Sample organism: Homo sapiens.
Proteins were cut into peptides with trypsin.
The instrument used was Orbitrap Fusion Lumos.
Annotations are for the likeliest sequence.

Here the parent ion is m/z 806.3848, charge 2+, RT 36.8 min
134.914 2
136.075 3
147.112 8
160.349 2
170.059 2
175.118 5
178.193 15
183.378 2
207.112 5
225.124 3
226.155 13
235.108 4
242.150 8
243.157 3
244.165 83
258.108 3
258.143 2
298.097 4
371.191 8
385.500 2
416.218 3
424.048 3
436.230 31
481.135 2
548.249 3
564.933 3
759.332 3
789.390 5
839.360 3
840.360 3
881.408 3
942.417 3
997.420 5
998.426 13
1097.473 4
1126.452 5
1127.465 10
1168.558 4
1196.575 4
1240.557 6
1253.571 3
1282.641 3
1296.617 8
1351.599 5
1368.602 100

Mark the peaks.
136.075 → immonium Y
147.112 → y1
207.112 → a2
226.155 → y2-H2O
235.108 → b2
244.165 → y2
416.218 → y4
548.249 → internal FERD
881.408 → b7
1097.473 → b9
1168.558 → a10
1196.575 → b10
1253.571 → b11
1351.599 → b12-NH3
1368.602 → b12

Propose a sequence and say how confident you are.
AYVFERDQ[+0.9840]SVGDPK
Probability correct: 95%